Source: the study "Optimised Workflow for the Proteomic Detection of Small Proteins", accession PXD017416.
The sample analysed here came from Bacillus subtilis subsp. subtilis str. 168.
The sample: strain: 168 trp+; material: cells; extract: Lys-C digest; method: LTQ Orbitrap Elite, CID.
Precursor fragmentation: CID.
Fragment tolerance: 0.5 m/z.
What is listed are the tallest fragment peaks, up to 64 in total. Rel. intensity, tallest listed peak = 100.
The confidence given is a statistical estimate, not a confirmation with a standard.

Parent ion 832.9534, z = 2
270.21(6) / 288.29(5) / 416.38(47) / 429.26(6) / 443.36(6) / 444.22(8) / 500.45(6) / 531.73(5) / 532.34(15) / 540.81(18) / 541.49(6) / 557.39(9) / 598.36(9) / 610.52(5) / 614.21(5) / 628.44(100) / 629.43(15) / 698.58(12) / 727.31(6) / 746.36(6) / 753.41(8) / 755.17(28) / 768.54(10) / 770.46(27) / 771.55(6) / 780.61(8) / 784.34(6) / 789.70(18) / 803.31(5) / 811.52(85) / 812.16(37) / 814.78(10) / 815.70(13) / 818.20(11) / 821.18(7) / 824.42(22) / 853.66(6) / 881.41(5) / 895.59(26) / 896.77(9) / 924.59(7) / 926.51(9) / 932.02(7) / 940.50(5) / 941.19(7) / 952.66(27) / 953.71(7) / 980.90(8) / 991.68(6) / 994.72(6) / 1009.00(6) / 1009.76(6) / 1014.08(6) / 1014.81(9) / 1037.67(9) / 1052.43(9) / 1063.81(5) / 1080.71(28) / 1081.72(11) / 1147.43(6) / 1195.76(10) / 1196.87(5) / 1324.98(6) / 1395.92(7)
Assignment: [Carbamyl]-IIAEDQGPGIPDIRK
Estimated confidence: 85%
Modified residues: carbamylation on the N-terminus | Chemical formula: C72H121N21O24 | Calculated mass: 1663.8893 Da | Protein match: Serine/threonine-protein kinase RsbT (rsbT, P42411) | Residues: 74-88 | Protein's organism: Bacillus subtilis | Order taken from the database: A3-E4, P8-G9, P11-D12, I13-K15
Marked peaks: 628.44 (y5), 416.38 (y3), 1080.71 (y10), 755.17 (y14 2+), 952.66 (y9), 770.46 (b7), 895.59 (y8), 540.81 (y10 2+), 629.43 (y5 M+1), 698.58 (y13 2+), 1081.72 (y10 M+1), 1195.76 (y11), 896.77 (y8 M+1), 1037.67 (b10), 598.36 (y11 2+), 557.39 (a5), 753.41 (b7-NH3), 780.61 (y7-H2O), 953.71 (y9 M+1), 1395.92 (y13), 924.59 (b9), 270.21 (b2), 771.55 (b7 M+1), 1196.87 (y11 M+1), 610.52 (y5-H2O)